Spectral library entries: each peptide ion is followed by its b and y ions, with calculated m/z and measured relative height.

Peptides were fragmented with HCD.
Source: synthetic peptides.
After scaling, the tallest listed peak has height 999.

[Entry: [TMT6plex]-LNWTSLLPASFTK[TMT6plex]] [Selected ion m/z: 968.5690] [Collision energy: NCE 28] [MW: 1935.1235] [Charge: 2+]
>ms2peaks
343.254|200 b1
376.276|140 y1
457.297|130 b2
477.323|100 y2
624.392|50 y3
643.377|180 b3
711.424|90 y4
744.424|140 b4
831.456|130 b5
879.514|999 y6
944.540|380 b6
992.598|250 y7
1057.624|719 b7
1105.682|90 y8
1192.714|150 y9
1293.762|150 y10
1312.746|50 b10
1479.841|80 y11
1593.884|90 y12

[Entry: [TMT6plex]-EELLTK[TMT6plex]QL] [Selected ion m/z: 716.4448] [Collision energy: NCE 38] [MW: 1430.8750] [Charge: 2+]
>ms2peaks
132.102|20 y1
260.160|30 y2
359.213|659 b1
488.255|999 b2
586.868|490 b6^2
601.339|809 b3
617.418|330 y3
650.897|549 b7^2
714.424|659 b4
718.466|639 y4
815.471|310 b5
831.550|380 y5
944.634|230 y6
1073.677|240 y7

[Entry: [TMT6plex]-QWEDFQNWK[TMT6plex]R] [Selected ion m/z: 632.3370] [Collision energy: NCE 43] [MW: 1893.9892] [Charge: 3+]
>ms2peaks
120.081|979 imm. F
175.119|769 y1
266.692|30 y2^2
358.229|999 b1
359.732|60 y3^2
416.753|60 y4^2
480.782|40 y5^2
532.377|30 y2
544.308|300 b2
554.317|529 y6^2
611.830|80 y7^2
673.351|210 b3
676.351|50 y8^2
718.456|40 y3
769.391|120 y9^2
788.378|729 b4
832.499|50 y4
935.446|110 b5
960.558|30 y5
1063.505|50 b6
1107.626|50 y6
1177.548|50 b7
1222.653|30 y7
1351.696|20 y8
1363.627|20 b8
1537.775|10 y9

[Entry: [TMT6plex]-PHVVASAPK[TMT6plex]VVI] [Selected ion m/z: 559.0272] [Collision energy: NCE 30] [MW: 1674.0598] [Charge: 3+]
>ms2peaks
231.170|75 y2
232.645|107 b2^2
282.179|795 b3^2
327.223|140 b1
331.713|795 b4^2
367.232|849 b5^2
392.778|183 y5^2
410.748|473 b6^2
446.266|236 b7^2
464.282|419 b2
563.350|398 b3
662.419|161 b4
673.421|161 b9^2
722.956|172 b10^2
733.456|129 b5
784.549|999 y5
820.488|97 b6
855.586|107 y6
891.525|140 b7
942.619|150 y7
1013.656|97 y8